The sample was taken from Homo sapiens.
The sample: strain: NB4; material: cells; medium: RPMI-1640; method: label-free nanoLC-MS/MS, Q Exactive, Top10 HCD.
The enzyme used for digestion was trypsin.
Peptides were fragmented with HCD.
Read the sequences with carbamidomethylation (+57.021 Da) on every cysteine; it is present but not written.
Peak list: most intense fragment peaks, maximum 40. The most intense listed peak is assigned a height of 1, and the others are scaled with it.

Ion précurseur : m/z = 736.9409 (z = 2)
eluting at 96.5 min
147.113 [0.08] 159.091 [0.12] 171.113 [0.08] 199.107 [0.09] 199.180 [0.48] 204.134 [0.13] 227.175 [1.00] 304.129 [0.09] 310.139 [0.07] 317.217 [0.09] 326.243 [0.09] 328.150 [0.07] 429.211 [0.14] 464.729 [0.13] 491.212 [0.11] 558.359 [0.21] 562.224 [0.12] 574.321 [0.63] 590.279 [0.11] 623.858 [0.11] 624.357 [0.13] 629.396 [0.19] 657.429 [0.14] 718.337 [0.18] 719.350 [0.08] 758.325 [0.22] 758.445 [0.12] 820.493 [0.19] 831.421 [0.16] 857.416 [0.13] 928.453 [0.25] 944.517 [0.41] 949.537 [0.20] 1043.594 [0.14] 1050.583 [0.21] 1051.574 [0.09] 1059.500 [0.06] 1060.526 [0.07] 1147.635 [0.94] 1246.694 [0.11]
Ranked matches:
  LLVPTQ[Deamidated]YVGAIIGK (99%)
Modified residues: deamidation on Q6
Molecular formula: C70H117N15O19
Theoretical neutral mass: 1471.8650 Da
Error: +1.5 ppm
Cleavages seen: 10 of 13
Organism: Homo sapiens
Order taken from the database: G9-I11
Fragment ions:
147.113 [0.08][y1] 159.091 [0.12][?] 171.113 [0.08][int(IG)] 199.107 [0.09][int(PT)] 199.180 [0.48][a2] 204.134 [0.13][y2] 227.175 [1.00][b2] 304.129 [0.09][?] 310.139 [0.07][int(PTQ[Deamidated]-H2O)] 317.217 [0.09][y3] 326.243 [0.09][b3] 328.150 [0.07][int(PTQ[Deamidated])] 429.211 [0.14][?] 464.729 [0.13][?] 491.212 [0.11][int(PTQ[Deamidated]Y)] 558.359 [0.21][y6] 562.224 [0.12][?] 574.321 [0.63][y11²⁺] 590.279 [0.11][int(PTQ[Deamidated]YV)] 623.858 [0.11][y12²⁺] 624.357 [0.13][y12²⁺ isotope] 629.396 [0.19][?] 657.429 [0.14][y7] 718.337 [0.18][?] 719.350 [0.08][?] 758.325 [0.22][?] 758.445 [0.12][?] 820.493 [0.19][y8] 831.421 [0.16][?] 857.416 [0.13][?] 928.453 [0.25][?] 944.517 [0.41][?] 949.537 [0.20][y9] 1043.594 [0.14][?] 1050.583 [0.21][y10] 1051.574 [0.09][?] 1059.500 [0.06][?] 1060.526 [0.07][?] 1147.635 [0.94][y11] 1246.694 [0.11][y12]